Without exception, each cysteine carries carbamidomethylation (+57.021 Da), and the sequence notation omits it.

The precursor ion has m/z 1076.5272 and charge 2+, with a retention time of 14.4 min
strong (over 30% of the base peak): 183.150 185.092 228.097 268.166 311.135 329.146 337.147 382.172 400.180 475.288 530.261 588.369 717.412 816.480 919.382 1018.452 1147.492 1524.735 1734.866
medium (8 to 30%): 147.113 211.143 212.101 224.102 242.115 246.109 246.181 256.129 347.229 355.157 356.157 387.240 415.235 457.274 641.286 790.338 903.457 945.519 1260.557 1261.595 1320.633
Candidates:
* SGTTAPLGFDEMEVEIQTVK (99%)
Modifications: none | Formula: C93H150N22O34S | Precursor error: -0.3 ppm | Explained intensity: 57% | Precursor neutral mass: 2151.040 Da
Matched peaks:
147.113	y_1
246.181	y_2
347.229	y_3
475.288	y_4
588.369	y_5
717.412	y_6
816.480	y_7
945.519	y_8
1320.633	y_11
1524.735	y_13
1734.866	y_15
903.457	y_16^2
246.109	b_3
457.274	y_4-H2O
228.097	b_3-H2O
329.146	b_4-H2O
400.180	b_5-H2O
183.150	int. PL-CO
211.143	int. PL
268.166	int. PLG
415.235	int. PLGF
530.261	int. PLGFD

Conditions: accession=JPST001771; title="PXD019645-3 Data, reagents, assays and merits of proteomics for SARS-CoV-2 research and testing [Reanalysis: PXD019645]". The sample: material: cells. Protein cleavage by trypsin. Spectra were acquired on Orbitrap Fusion Lumos.